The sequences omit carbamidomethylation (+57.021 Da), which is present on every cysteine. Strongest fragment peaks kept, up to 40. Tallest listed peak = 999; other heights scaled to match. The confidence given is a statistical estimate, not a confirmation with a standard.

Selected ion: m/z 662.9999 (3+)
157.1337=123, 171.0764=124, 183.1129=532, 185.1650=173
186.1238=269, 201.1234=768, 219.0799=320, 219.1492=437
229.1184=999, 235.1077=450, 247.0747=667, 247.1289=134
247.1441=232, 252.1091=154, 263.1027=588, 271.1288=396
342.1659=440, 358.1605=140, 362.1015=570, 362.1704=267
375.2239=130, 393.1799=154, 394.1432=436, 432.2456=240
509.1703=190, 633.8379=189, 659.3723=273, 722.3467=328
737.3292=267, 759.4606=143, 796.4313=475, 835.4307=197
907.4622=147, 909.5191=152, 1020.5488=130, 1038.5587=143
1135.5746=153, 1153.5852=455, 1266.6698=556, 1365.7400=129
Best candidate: LDMDFVLDEIHNLGKDL
Match probability: 0.99
Modifications: none; Formula: C88H139N21O29S; Calculated mass: 1985.9768 Da; Error: +0.5 ppm; Source protein: Glutamate decarboxylase like 1 (LOC127367357, A0A8C4ETV1); Stretches of unproven order: L1-D2, M3-F5, N12-L13, D16-L17
Explained peaks:
157.1337=123 "unknown", 171.0764=124 "unknown", 183.1129=532 "unknown", 185.1650=173 "unknown"
186.1238=269 "unknown", 201.1234=768 "a2", 219.0799=320 "unknown", 219.1492=437 "unknown"
229.1184=999 "b2", 235.1077=450 "unknown", 247.0747=667 "unknown", 247.1289=134 "y2"
247.1441=232 "unknown", 252.1091=154 "unknown", 263.1027=588 "unknown", 271.1288=396 "unknown"
342.1659=440 "unknown", 358.1605=140 "int. LDE", 362.1015=570 "int. DMD", 362.1704=267 "int. DFV"
375.2239=130 "y3", 393.1799=154 "unknown", 394.1432=436 "int. MDF", 432.2456=240 "y4"
509.1703=190 "int. DMDF", 633.8379=189 "y11++", 659.3723=273 "y6", 722.3467=328 "unknown"
737.3292=267 "unknown", 759.4606=143 "unknown", 796.4313=475 "y7", 835.4307=197 "unknown"
907.4622=147 "unknown", 909.5191=152 "y8", 1020.5488=130 "y9-H2O", 1038.5587=143 "y9"
1135.5746=153 "y10-H2O", 1153.5852=455 "y10", 1266.6698=556 "y11", 1365.7400=129 "y12"

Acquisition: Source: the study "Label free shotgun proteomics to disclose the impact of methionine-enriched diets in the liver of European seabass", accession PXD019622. The sample comes from Dicentrarchus labrax. Recorded for this sample: material: liver; time: 85 days of feeding. Protein cleavage by trypsin. Data were collected on Q Exactive.